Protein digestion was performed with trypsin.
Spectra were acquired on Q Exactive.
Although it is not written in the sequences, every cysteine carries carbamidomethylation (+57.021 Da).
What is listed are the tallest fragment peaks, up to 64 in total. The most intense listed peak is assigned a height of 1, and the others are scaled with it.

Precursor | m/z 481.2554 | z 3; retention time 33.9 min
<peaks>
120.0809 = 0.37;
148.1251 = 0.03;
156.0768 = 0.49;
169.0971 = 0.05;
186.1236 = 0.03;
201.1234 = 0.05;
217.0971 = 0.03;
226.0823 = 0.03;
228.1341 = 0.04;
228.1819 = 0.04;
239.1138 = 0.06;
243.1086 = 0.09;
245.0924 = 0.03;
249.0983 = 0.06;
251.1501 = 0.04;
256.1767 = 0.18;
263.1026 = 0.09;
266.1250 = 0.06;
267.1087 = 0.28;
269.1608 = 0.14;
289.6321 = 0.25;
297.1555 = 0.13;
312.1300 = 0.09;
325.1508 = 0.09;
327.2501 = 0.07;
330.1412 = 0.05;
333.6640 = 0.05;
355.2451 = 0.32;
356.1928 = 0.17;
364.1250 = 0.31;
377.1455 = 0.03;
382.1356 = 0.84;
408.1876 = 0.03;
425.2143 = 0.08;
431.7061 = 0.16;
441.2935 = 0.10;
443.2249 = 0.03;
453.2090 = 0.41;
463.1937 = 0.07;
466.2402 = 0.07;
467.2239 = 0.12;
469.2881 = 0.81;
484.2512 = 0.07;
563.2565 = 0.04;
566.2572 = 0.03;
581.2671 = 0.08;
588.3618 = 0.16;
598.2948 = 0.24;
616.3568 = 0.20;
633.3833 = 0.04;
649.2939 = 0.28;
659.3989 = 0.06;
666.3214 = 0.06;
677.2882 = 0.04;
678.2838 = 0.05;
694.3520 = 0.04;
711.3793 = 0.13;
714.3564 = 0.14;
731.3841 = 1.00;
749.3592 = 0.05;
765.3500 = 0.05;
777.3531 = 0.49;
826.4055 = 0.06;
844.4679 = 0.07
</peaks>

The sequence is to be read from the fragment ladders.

The precursor, m/z 481.2554 with charge state 3+, has neutral mass 1440.744 Da.

y series read C-terminus first; origin at water plus a proton (19.018):
y1 156.0768: +137.0590 = H
y2 269.1608: +113.0840 = L/I
y3 356.1928: +87.0320 = S
y4 484.2512: +128.0584 = Q
y5 598.2948: +114.0436 = N
y6 711.3793: +113.0845 = L/I
y7 826.4055: +115.0262 = D
Delta mass, final y ion to intact peptide (MH+): 615.35 = a gap, left open

b ladder from the N-terminus, baseline proton = 1.007:
b2 256.1767: +255.1694 = a mass that would fit R + V
b3 355.2451: +99.0684 = V
b4 469.2881: +114.0430 = N
b5 616.3568: +147.0687 = F
b6 731.3841: +115.0273 = D
b7 844.4679: +113.0838 = L/I

Combined: [gap 255.1694]VNFDLNQSLH. These steps give only the mass of each gap. I and L are not distinguished.

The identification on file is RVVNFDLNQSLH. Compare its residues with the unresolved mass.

- RV: calculated 255.170, observed 255.1694
Total: 1440.747 Da calculated, 1440.744 Da from the precursor.

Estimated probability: 0.99
Annotation:
b(6): 731.3841
b(4): 469.2881
y(1): 156.0768
b(2)-NH3++: 120.0809
b(3): 355.2451
y(5): 598.2948
b(5): 616.3568
b(2): 256.1767
y(3): 356.1928
a(5): 588.3618
b(6)-NH3: 714.3564
y(2): 269.1608
y(6): 711.3793
y(4)-NH3: 467.2239
a(4): 441.2935
internal NQ: 243.1086
internal NQS-H2O: 312.1300
internal FD: 263.1026
y(5)-NH3: 581.2671
a(3): 327.2501
y(4)-H2O: 466.2402
y(4): 484.2512
b(7): 844.4679
y(7): 826.4055
internal SL: 201.1234
internal NQS: 330.1412
a(2): 228.1819
internal LN: 228.1341
y(6)-NH3: 694.3520
y(2)-H2O: 251.1501
internal NFD: 377.1455
internal LNQS: 443.2249